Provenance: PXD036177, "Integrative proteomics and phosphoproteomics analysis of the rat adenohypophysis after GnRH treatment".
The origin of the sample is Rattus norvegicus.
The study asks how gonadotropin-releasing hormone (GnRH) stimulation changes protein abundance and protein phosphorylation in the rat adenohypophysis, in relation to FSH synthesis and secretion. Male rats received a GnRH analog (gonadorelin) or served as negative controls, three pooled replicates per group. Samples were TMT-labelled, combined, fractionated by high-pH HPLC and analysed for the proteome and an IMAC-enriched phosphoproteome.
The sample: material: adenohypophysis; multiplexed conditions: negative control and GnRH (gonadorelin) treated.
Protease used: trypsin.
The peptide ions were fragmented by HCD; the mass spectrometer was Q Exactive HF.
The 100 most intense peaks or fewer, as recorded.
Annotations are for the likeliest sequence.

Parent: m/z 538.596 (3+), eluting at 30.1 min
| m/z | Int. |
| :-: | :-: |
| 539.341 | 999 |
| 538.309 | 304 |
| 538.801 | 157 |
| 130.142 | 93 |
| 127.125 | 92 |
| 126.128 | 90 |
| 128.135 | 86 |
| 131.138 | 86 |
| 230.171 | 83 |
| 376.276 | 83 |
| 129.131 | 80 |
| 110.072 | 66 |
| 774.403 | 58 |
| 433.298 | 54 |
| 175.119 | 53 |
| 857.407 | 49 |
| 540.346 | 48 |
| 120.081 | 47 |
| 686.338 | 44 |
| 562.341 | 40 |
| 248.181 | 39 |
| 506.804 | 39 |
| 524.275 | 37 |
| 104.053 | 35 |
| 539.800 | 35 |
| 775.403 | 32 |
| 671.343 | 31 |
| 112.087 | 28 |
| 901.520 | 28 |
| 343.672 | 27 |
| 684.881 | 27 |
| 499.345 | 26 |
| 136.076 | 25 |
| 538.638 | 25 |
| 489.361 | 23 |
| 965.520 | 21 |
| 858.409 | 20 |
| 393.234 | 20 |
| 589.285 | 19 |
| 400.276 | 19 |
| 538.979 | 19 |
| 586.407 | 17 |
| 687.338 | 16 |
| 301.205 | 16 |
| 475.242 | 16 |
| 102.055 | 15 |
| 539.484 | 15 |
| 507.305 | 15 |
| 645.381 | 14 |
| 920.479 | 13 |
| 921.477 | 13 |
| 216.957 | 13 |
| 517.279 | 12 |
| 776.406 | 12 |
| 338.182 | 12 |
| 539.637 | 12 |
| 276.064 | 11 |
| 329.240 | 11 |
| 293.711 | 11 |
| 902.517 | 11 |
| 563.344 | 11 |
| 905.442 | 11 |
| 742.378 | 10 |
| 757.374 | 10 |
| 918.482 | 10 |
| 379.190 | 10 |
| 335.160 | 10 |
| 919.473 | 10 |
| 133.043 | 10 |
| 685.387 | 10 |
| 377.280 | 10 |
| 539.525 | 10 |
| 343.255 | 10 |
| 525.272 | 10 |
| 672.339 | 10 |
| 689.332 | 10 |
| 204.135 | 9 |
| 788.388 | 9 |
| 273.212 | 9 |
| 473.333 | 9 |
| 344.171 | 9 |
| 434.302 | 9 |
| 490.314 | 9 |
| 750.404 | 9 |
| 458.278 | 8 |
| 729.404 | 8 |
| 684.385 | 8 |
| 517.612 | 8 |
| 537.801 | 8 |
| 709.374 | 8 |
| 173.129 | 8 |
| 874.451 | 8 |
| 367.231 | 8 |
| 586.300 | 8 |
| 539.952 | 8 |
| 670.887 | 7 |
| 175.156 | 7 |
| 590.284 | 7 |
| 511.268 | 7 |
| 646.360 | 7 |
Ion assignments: 104.05 is immonium M; 110.07 is immonium H; 112.09 is immonium R-NH3; 120.08 is immonium F; 126.13 is reporter ion; 127.13 is reporter ion; 128.14 is reporter ion; 129.13 is reporter ion; 130.14 is reporter ion; 131.14 is reporter ion; 136.08 is immonium Y; 175.12 is y1; 230.17 is tag ion; 335.16 is y5-NH3 2+; 338.18 is y2; 343.67 is y5 2+; 344.17 is y5 2+ 13C; 379.19 is y6 2+; 393.23 is b1; 475.24 is y3; 524.28 is b2; 589.29 is y4; 590.28 is y4 13C; 671.34 is b3; 686.34 is y5; 687.34 is y5 13C; 742.38 is b4; 757.37 is y6; 857.41 is b5; 858.41 is b5 13C
Potential peptides:
1. (tmt)-YMFADAPNHYR [99%]
Formula: C71[13C]4H105N18[15N]O19S; Cleavages seen: 10 of 10; Protein match: TBC domain-containing protein (Tbc1d22b, A6JJV3); Protein positions: 494-504; Measured neutral mass: 1612.766 Da; Residues whose order the peaks leave open: none
Another precursor seems to contribute: (tmt)-VAVC(cam)DMM(ox)EGK(tmt) (3+), giving 376.28 is y1; 400.28 is b2; 433.30 is y2; 499.35 is b3; 562.34 is y3; 709.37 is y4; 774.40 is b5; 905.44 is b6